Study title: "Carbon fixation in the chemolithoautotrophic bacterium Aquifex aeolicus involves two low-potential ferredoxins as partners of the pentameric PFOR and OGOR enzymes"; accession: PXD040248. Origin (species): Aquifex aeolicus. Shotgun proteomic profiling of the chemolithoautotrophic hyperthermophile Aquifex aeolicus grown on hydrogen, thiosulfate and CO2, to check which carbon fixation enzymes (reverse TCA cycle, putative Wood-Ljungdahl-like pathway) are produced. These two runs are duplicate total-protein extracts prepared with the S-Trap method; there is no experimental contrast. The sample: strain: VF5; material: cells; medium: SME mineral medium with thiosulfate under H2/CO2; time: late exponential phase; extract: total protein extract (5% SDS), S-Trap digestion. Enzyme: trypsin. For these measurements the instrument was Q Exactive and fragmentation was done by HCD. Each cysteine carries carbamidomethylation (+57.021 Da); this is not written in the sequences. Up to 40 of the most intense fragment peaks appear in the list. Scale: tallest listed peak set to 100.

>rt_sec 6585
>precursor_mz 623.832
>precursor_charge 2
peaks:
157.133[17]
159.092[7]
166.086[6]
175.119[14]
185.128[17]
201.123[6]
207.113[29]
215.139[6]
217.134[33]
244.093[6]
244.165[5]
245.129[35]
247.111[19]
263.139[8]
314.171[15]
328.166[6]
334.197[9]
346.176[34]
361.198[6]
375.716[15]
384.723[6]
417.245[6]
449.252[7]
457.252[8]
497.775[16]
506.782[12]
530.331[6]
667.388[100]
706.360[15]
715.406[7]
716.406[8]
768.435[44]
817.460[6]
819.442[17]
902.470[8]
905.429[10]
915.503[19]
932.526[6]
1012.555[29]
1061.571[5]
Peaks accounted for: 175.119: y1 +R; 457.252: y4 +ANP; 667.388: y6 +PI; 334.197: y6²⁺; 768.435: y7 +T; 384.723: y7²⁺; 915.503: y8 +F; 1012.555: y9 +P; 506.782: y9²⁺; 375.716: y7-H2O²⁺; 449.252: y8-H2O²⁺; 497.775: y9-H2O²⁺; 207.113: a2; 157.133: internal IA-CO; 185.128: internal IA; 217.134: internal FP-CO; 245.129: internal FP; 328.166: internal PFT-H2O; 346.176: internal PFT
Call: SFPFTPIANPR
Confidence: 0.99
Mods: none; Calculated monoisotopic mass: 1245.6506 Da; Explained intensity: 71%; Bonds covered: 6 of 10; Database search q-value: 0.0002; Neutral mass: 1245.649 Da; Cleavage: one end was not made by the enzyme; Residues the ladder does not order: S1-F2, P6-I7, A8-P10